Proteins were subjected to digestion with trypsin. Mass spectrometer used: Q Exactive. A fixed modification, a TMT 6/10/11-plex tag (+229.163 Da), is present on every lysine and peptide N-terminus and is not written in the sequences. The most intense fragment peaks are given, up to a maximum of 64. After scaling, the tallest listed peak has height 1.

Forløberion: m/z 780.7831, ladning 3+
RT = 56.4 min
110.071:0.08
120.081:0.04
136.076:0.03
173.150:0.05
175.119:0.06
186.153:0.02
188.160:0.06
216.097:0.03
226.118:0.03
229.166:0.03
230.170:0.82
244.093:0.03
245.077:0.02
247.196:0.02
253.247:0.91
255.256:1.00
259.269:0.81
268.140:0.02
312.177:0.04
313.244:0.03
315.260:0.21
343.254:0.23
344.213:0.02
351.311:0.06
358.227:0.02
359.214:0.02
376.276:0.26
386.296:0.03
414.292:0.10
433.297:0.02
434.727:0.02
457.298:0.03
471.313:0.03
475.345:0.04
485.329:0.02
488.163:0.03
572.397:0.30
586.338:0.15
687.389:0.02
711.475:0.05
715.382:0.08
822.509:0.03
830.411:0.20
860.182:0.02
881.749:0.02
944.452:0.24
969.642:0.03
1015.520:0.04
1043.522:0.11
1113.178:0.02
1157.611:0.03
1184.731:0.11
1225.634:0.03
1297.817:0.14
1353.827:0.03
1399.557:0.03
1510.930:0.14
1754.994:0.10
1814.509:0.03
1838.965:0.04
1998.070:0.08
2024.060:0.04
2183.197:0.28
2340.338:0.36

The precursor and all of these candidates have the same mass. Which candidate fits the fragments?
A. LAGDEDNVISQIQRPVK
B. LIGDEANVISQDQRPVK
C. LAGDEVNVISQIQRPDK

A, sequence LAGDEDNVISQIQRPVK. b and y ions matched to peaks: 18 for A, 5 for B and 8 for C.

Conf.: almost certain
What each peak is: 230.170 (whole tag), 2340.338 (prec+), 572.397 (y3+), 376.276 (y1+), 944.452 (b7+), 343.254 (b1+), 315.260 (a1+), 830.411 (b6+), 586.338 (b4+), 1297.817 (y9+), 1510.930 (y11+), 1043.522 (b8+), 1184.731 (y8+), 414.292 (b2+), 1754.994 (y13+), 715.382 (b5+), 1998.070 (y16+), 711.475 (y4-NH3+), 1015.520 (a8+), 475.345 (y2+), 969.642 (y6+), 471.313 (b3+), 244.093 (int(AGD)), 386.296 (a2+), 1225.634 (b10-H2O+), 485.329 (y6++), 687.389 (a5+)